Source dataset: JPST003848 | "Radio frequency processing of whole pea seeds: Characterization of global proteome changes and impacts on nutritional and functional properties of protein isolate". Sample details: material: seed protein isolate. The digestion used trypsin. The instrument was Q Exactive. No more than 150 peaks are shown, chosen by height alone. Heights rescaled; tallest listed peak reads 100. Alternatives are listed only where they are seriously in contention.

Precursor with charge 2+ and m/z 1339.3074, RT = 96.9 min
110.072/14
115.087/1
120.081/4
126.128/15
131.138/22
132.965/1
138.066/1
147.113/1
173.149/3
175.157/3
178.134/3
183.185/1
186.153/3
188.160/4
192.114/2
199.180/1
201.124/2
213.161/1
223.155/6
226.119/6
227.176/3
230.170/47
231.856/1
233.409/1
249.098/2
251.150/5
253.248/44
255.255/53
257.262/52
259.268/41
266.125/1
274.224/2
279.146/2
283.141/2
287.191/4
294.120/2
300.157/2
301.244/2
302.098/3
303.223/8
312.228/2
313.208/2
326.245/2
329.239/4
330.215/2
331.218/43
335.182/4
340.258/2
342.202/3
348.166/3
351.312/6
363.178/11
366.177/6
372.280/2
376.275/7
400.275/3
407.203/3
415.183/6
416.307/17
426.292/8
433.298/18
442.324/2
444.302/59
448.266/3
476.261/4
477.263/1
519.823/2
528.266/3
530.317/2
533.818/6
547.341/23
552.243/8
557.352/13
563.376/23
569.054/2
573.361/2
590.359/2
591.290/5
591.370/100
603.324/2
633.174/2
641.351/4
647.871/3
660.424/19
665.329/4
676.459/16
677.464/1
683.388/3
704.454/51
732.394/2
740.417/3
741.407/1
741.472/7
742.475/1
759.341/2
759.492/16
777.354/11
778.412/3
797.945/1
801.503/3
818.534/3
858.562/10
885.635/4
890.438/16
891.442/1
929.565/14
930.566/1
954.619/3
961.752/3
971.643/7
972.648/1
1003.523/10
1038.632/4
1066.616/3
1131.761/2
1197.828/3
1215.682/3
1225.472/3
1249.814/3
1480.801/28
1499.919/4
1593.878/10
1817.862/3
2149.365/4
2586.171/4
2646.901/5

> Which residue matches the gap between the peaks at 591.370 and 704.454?
Gap of 113.084 observed, consistent with residue mass 113.084 for leucine or isoleucine (L/I).

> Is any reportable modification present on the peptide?
Yes. To report: a TMT 6/10/11-plex tag on the N-terminus and a TMT 6/10/11-plex tag on K20.

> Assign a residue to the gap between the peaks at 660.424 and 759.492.
Difference 99.068, in line with valine (V) (residue mass 99.068).

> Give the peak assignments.
m/z 591.37: b3
m/z 444.30: b2
m/z 704.45: b4
m/z 230.17: whole tag
m/z 331.22: b1
m/z 1480.80: b11
m/z 547.34: y3
m/z 563.38: a3
m/z 131.14: reporter
m/z 660.42: y4
m/z 433.30: y2
m/z 416.31: a2
m/z 759.49: y5
m/z 676.46: a4
m/z 126.13: reporter
m/z 110.07: immonium H
m/z 929.57: b6
m/z 363.18: internal PQH
m/z 858.56: y6
m/z 1593.88: b12
m/z 303.22: a1
m/z 426.29: b2-H2O
m/z 376.28: y1
m/z 971.64: y7
m/z 366.18: internal HID
m/z 226.12: internal PQ
m/z 415.18: internal IDAD
m/z 223.16: internal HI-CO
m/z 251.15: internal HI
m/z 591.29: internal PQHID
m/z 1038.63: a7
m/z 476.26: internal LPQH
m/z 120.08: immonium F
m/z 1066.62: b7
m/z 302.10: internal DAD
m/z 342.20: internal DLI
m/z 683.39: b10^2
m/z 801.50: b5
m/z 227.18: internal LI
m/z 954.62: y7-NH3
m/z 530.32: y3-NH3
m/z 573.36: b3-H2O
m/z 340.26: internal LIL
m/z 732.39: b11-NH3^2
m/z 326.25: internal ILV
m/z 300.16: internal IDA
m/z 312.23: internal LVV
m/z 266.13: internal QH
m/z 199.18: internal LI-CO
m/z 213.16: internal LV
m/z 930.57: b6 isotope
m/z 477.26: internal LPQH isotope
m/z 677.46: a4 isotope
m/z 972.65: y7 isotope

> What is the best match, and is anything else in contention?
[TMT6plex]-TIFLPQHIDADLILVVLNGK[TMT6plex]
Certainty: 99%

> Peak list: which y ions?
y1, y2, y3, y4, y5, y6 and y7.

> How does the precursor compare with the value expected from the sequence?
Taking 1339.3065 as the calculated m/z, the error equals +0.7 ppm.

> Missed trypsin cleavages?
Zero.